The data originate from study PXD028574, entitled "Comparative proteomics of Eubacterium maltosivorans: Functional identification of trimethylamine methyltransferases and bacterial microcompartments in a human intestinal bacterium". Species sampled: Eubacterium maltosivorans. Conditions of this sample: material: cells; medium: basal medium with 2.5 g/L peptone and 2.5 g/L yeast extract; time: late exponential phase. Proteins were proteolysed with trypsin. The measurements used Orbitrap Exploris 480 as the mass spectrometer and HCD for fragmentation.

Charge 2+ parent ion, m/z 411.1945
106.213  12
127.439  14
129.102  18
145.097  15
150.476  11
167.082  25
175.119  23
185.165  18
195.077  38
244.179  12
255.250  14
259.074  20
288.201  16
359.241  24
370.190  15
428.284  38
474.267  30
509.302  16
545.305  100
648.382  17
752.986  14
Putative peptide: EM[+15.9949]ADAIR (prob. 99%)
Modifications: oxidation on M2
Mass error: -0.6 ppm
Intensity explained: 43%
Backbone bonds with an ion: 5 of 6
Protein: Phosphoribosylformylglycinamidine synthase (CPZ25_008265, A0A4P9C7C1)
Residues: 1020-1026
Protein's organism: Eubacterium maltosivorans
Order not fixed by the main ion series: E1-M2
Fragment assignments:
175.12: y1
259.07: b2-18
288.20: y2
359.24: y3
474.27: y4
545.31: y5